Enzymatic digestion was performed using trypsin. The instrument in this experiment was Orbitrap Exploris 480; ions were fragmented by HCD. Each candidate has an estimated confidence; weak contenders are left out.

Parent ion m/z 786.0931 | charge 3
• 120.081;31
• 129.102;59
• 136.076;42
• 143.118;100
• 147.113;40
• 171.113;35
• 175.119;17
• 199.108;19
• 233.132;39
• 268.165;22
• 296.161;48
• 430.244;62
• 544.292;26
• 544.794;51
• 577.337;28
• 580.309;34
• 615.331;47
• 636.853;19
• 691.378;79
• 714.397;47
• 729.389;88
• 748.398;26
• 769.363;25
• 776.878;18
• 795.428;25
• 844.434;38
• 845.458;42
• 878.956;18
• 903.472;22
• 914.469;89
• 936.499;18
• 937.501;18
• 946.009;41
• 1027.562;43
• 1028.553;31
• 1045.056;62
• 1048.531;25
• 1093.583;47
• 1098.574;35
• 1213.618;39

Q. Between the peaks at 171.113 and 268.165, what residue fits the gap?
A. Spacing 97.052 -> proline (P), residue mass 97.053.

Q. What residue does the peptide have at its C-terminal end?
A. Lysine, symbol K.

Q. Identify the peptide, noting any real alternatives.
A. GLPPTPIANPGKDALEAVANPWK
Reliability: near certain, 99%
Runners-up: none

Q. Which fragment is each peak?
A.
143.118  a2
914.469  y8
729.389  y21 3+
430.244  y3
1045.056  y20 2+
129.102  y1-H2O
296.161  internal PPT
714.397  y6
1093.583  y21 2+
615.331  y5
1027.562  y9
946.009  y18 2+
147.113  y1
1213.618  y11
171.113  b2
577.337  internal PPTPIA
544.292  y4
748.398  y14 2+
268.165  b3
199.108  internal PT
937.501  y18-NH3 2+